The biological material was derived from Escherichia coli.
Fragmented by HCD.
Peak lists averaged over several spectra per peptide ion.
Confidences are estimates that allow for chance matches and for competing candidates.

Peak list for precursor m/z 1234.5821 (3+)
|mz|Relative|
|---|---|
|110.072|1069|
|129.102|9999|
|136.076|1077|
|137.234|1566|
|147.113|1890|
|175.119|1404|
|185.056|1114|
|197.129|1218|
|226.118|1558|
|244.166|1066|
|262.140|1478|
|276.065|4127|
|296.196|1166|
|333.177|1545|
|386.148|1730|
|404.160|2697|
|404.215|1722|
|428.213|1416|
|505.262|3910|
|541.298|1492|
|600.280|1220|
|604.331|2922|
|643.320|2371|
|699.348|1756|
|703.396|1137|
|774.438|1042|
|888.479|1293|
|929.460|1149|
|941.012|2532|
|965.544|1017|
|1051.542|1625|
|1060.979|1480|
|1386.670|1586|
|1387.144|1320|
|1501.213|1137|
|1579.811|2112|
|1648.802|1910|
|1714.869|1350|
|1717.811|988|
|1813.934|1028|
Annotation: 147.11 y(1) +K; 262.14 y(2) +D; 333.18 y(3) +A; 404.22 y(4) +A; 505.26 y(5) +T; 604.33 y(6) +V; 703.40 y(7) +V; 774.44 y(8) +A; 1387.14 y(27)^2+; 276.07 b(2) +C[+57.0215]D; 404.16 b(3) +K; 600.28 b(5) +PV; 699.35 b(6) +V; 929.46 b(8) +MV; 1060.98 b(20)^2+; 129.10 y(1)-H2O; 386.15 b(3)-H2O; 197.13 internal PV; 296.20 internal PVV; 136.08 imm(Y)
Likeliest peptide: C[+57.0215]DKPVVMVGAMRPSTSMSADGPFN[+0.9840]LYN[+0.9840]AVVTAADK (fairly high)
Explained intensity: 60%; Cleavages seen: 14 of 34; Residues the ladder does not order: C1-D2, P4-V5, M7-V8, G9-D20, G21-N27